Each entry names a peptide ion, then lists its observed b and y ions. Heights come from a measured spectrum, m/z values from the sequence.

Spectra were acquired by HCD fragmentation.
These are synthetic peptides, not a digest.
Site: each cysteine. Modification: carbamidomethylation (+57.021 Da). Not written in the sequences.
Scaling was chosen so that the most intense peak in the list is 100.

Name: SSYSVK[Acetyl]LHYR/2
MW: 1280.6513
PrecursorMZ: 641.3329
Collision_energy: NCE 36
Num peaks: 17
175.071 17 b2
175.119 21 y1
338.135 7 b3
338.182 30 y2
379.719 12 y5++
425.167 7 b4
429.253 7 y6++
472.769 11 y7++
475.241 44 y3
554.301 6 y8++
588.325 55 y4
597.817 2 y9++
758.431 94 y5
857.499 47 y6
944.531 100 y7
1107.595 22 y8
1194.627 1 y9

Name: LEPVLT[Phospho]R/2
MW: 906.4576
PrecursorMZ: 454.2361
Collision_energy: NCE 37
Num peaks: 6
175.119 100 y1
243.134 93 b2
333.173 11 y5++
469.217 8 y3
568.285 13 y4
665.338 56 y5

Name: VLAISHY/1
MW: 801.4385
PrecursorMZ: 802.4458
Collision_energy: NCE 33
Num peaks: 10
213.160 43 b2
284.197 57 b3
319.140 100 y2
397.281 8 b4
406.172 86 y3
484.313 6 b5
519.256 15 y4
590.293 18 y5
621.372 15 b6
703.377 6 y6

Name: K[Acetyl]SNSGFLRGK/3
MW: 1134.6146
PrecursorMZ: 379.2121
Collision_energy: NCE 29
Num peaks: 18
147.113 40 y1
204.134 13 y2
237.163 8 y4++
258.145 21 b2
310.698 21 y5++
339.208 21 y6++
360.235 34 y3
372.188 13 b3
382.724 44 y7++
439.746 32 y8++
459.220 4 b4
473.319 100 y4
483.262 79 y9++
495.262 3 b9++
516.241 13 b5
620.388 53 y5
677.409 81 y6
764.441 81 y7

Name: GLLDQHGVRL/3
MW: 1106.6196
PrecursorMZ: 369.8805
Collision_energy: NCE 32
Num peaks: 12
132.102 2 y1
171.113 13 b2
288.203 10 y2
291.180 45 y5++
355.209 5 y6++
387.271 8 y3
412.722 48 y7++
444.293 100 y4
469.264 25 y8++
581.352 64 y5
709.410 20 y6
824.437 20 y7

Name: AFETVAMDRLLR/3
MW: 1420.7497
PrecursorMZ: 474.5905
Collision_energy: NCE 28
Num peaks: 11
175.119 3 y1
219.113 11 b2
279.198 3 y4++
348.155 1 b3
402.231 1 y6++
437.750 9 y7++
487.284 9 y8++
537.808 40 y9++
557.388 2 y4
602.329 100 y10++
675.864 11 y11++

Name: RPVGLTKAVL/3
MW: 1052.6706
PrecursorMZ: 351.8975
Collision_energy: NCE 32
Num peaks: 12
132.102 45 y1
231.170 3 y2
254.161 50 b2
353.230 16 b3
410.251 100 b4
412.261 14 b8++
430.302 8 y4
523.335 13 b5
531.350 13 y5
624.383 18 b6
752.478 9 b7
823.515 3 b8

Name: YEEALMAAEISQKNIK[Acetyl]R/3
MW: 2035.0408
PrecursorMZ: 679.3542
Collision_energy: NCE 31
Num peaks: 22
175.119 6 y1
293.113 55 b2
422.156 20 b3
493.193 10 b4
514.814 12 y8++
572.352 21 y4
579.336 13 y9++
614.854 29 y10++
650.373 66 y11++
700.446 12 y5
715.893 84 y12++
772.435 56 y13++
807.953 52 y14++
828.505 12 y6
872.475 100 y15++
915.537 52 y7
936.996 28 y16++
1028.621 23 y8
1157.664 24 y9
1228.701 22 y10
1299.738 26 y11
1430.778 6 y12

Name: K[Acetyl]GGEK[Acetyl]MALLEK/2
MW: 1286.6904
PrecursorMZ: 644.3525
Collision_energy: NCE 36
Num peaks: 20
147.113 97 y1
228.134 69 b2
276.155 77 y2
285.156 100 b3
292.656 6 b5++
358.176 6 b6++
389.239 86 y3
393.694 4 b7++
414.198 75 b4
502.324 74 y4
573.361 71 y5
584.304 33 b5
704.401 63 y6
715.344 14 b6
786.381 43 b7
874.507 53 y7
899.466 22 b8
1003.549 6 y8
1060.571 47 y9
1117.592 83 y10